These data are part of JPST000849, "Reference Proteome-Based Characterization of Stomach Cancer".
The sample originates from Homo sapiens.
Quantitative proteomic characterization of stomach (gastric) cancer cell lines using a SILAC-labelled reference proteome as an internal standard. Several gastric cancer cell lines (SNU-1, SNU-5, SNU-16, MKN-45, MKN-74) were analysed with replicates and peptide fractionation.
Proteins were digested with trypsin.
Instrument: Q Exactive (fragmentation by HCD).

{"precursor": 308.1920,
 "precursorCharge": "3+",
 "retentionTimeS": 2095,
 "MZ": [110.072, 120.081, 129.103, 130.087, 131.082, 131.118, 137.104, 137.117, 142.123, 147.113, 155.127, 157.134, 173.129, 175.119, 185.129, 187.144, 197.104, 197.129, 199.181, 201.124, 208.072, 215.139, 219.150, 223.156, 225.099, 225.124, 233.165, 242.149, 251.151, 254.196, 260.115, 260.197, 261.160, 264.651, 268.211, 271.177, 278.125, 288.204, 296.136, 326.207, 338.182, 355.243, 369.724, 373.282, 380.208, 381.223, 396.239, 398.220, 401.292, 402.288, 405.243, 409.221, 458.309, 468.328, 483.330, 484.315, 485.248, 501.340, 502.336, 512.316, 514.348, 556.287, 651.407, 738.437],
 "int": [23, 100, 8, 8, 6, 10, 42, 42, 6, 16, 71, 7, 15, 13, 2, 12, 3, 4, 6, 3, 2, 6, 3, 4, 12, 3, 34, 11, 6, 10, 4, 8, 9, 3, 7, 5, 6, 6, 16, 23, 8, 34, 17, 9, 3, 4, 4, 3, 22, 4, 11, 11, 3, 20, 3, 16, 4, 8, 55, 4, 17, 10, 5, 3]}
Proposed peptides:
1. LASHIFVK(+8.01), high, 99%
Mods: a heavy SILAC label on K8; Molecular formula: C38[13C]6H71N9[15N]2O10; Calculated mass: 921.5527 Da; Intensity explained: 45%; Bonds covered: 6 of 7; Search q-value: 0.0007; Species: Homo sapiens; Residues the ladder does not order: I5-F6
Fragment ions:
m/z 155.127: y1
m/z 254.196: y2
m/z 514.348: y4
m/z 651.407: y5
m/z 326.207: y5 2+
m/z 738.437: y6
m/z 369.724: y6 2+
m/z 405.243: y7 2+
m/z 185.129: b2
m/z 409.221: b4
m/z 137.117: y1-H2O
m/z 396.239: y7-H2O 2+
m/z 157.134: a2
m/z 381.223: a4
m/z 278.125: ASH-H2O internal
m/z 296.136: ASH internal
m/z 338.182: SHI internal
m/z 398.220: HIF internal
m/z 485.248: SHIF internal
m/z 110.072: immonium H
m/z 120.081: immonium F